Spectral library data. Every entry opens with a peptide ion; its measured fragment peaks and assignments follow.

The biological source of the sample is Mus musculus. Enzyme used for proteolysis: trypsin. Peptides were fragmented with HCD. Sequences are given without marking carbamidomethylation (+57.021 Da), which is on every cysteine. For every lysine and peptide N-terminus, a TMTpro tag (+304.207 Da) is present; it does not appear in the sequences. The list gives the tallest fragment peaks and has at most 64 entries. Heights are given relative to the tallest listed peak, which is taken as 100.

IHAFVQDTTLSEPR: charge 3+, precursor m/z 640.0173
120.081 36 imm. F
136.076 7
159.092 21
168.113 11
175.119 7 y1
191.118 5 int(AF-CO)
219.113 3 int(AF)
219.149 7
244.093 5 int(QD)
255.145 10 y2-NH3
264.185 11
272.172 57 y2
277.681 4
278.183 98 b2^2
299.704 5
305.214 8 cleaved tag
313.200 6
313.701 100 b3^2
327.145 7
339.211 4
373.238 29
387.236 51 b4^2
390.304 10 a1
392.211 4
418.299 40 b1
422.773 12
436.770 20 b5^2
442.274 5
451.320 16
473.815 4
488.247 21 y4
500.799 10 b6^2
508.342 18
514.754 7 y9-H2O^2
515.274 5
515.774 9
527.363 4 a2
555.358 24 b2
558.312 17 b7^2
599.832 6 b8-H2O^2
601.332 15 y5
625.387 4
626.395 29 b3
650.353 4 b9-H2O^2
655.412 8
677.416 10
702.378 25 y6
736.452 4
745.469 5 a4
773.464 23 b4
793.407 6
803.426 40 y7
842.478 4
872.532 12 b5
899.517 4
900.442 4 y8-H2O
918.453 61 y8
1028.500 9 y9-H2O
1029.480 22 y9-NH3
1046.512 69 y9
1083.639 7
1145.579 34 y10
1292.649 15 y11
1363.686 5 y12
How sure: secure, 99%

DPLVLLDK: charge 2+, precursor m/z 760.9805
122.414 4
136.076 2
151.093 1
151.204 1
159.092 2
179.170 1
183.149 4 int(PL-CO)
211.144 6 int(PL)
230.170 9
232.177 2
233.180 4
305.215 8 cleaved tag
310.213 6 int(PLV)
322.241 1
348.257 2
388.288 3
419.239 2
420.242 100 b1
423.297 4 int(PLVL)
450.318 1
451.321 39 y1
517.295 3 b2
536.381 2 int(PLVLL)
551.365 1 y7^2
566.348 21 y2
602.385 7 a3
630.379 20 b3
651.407 3 int(PLVLLD)
679.432 24 y3
701.453 7 a4
729.448 34 b4
733.421 2
751.978 5 precursor-H2O^2
792.516 33 y4
797.517 1
814.535 1 a5
842.532 24 b5
869.548 1
872.558 2
891.585 13 y5
939.586 1
940.586 4
941.584 6
943.594 2
944.595 3
945.599 4
955.616 13 b6
1004.669 2 y6
1025.531 2
1070.643 24 b7
1083.712 2 y7-H2O
1088.655 2
1101.721 86 y7
1216.750 6
1288.787 3
1291.794 5
1342.806 3
1345.810 1
1346.818 2
1358.831 8
1359.824 28
1360.822 34
1363.832 21
1364.835 21
How sure: secure, 99%

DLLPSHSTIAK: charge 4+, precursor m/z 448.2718
179.093 2
207.088 4 int(SH-H2O)
225.099 10 int(SH)
230.171 4
233.180 2
244.220 4
261.683 3 y2^2
294.157 2
298.164 2
304.141 6 int(PSH-H2O)
305.215 5 cleaved tag
308.136 2
321.210 2
322.115 2
322.151 6 int(PSH)
340.126 5
388.288 2
391.173 2
409.184 5 int(PSHS)
419.239 4
420.241 67 b1
450.318 3
451.320 53 y1
470.284 3
471.789 4 y6-H2O^2
474.210 5
475.276 3 b6-H2O^2
480.795 8 y6^2
484.281 4 b6^2
492.221 9
505.331 11 a2
510.232 6 int(PSHST)
514.298 3
518.792 8 b7-H2O^2
521.355 3
522.357 52 y2
524.311 2 y7^2
527.797 5 b7^2
532.323 5
533.325 100 b2
547.301 2
554.827 3
555.322 2
560.310 9
563.831 5 y8-H2O^2
569.316 18 b8-H2O^2
572.837 21 y8^2
578.321 4 b8^2
587.294 2
588.406 2
595.321 3
605.305 5
618.415 3 a3
623.316 4 int(PSHSTI)
625.858 2 b9-H2O^2
635.442 12 y3
646.410 20 b3
694.354 2
736.490 14 y4
787.501 3
805.512 2 y5-H2O
812.485 3 b5-H2O
823.522 18 y5
830.496 7 b5
How sure: secure, 99%

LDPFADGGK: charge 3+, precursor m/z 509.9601
120.081 100 imm. F
141.066 4
145.061 4 int(DG-CO)
159.076 4 int(AD-CO)
173.056 5 int(DG)
184.072 2
185.092 3
187.071 5 int(AD)
194.648 3
196.061 1
212.067 1
217.134 7 int(PF-CO)
226.164 4 y1^2
230.077 2 int(DGG)
230.170 2
232.177 2
233.180 3
244.093 2 int(ADG)
245.129 3 int(PF)
254.674 5 y2^2
255.109 2
283.104 2
283.185 2 y3^2
292.690 1
305.215 6 cleaved tag
315.693 19
316.166 2 int(PFA)
331.693 1 y4-H2O^2
334.140 1 int(FAD)
340.699 1 y4^2
345.691 1
367.211 1 y5-H2O^2
375.230 2
388.288 3
389.227 2
390.304 3 a1
418.299 12 b1
424.746 1
431.193 5 int(DPFA)
435.325 1
451.320 25 y1
507.339 1
508.342 30 y2
532.323 5
533.325 94 b2
542.399 2
564.360 3
565.363 47 y3
575.347 1
586.388 3
629.377 3
630.378 73 b3
662.379 11 y4-H2O
679.389 2
680.390 43 y4
733.417 9 y5-H2O
749.452 10 a4
751.427 18 y5
759.435 1 b4-H2O
776.443 2
777.447 29 b4
820.487 1 a5
848.484 6 b5
963.511 2 b6
How sure: secure, 99%

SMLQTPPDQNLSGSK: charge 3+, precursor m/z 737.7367
146.078 4
230.170 18
232.177 6
233.180 6
305.214 12 cleaved tag
310.140 9 int(PPD)
327.167 5 int(QTP)
388.288 3
392.247 7 b1
408.261 6
436.256 22
438.199 11 int(PPDQ)
451.321 62 y1
455.189 3 int(PDQN)
523.288 24 b2
535.215 5
538.354 10 y2
552.242 14 int(PPDQN)
564.405 19
595.375 26 y3
636.373 23 b3
637.329 5
638.314 35
653.399 4
664.861 6 y10-H2O^2
665.325 8 int(PPDQNL)
673.867 50 y10^2
677.489 9
681.403 4
682.407 57 y4
728.912 13
764.432 47 b4
770.352 5
795.491 11 y5
798.345 18
821.454 8
837.525 30
847.468 16 b5-H2O
864.477 4
865.479 65 b5
883.434 8
909.535 9 y6
911.430 39
952.547 9
996.517 5
1024.514 51
1039.579 26
1042.525 4
1170.620 14
1174.610 4 b8
1192.605 4
1242.654 9
1245.665 16
1249.676 7 y9
1296.672 6
1300.690 4
1301.690 4
1302.682 4 b9
1312.702 23
1313.695 66
1314.693 100
1317.704 52
1319.711 55
1346.720 5 y10
How sure: secure, 99%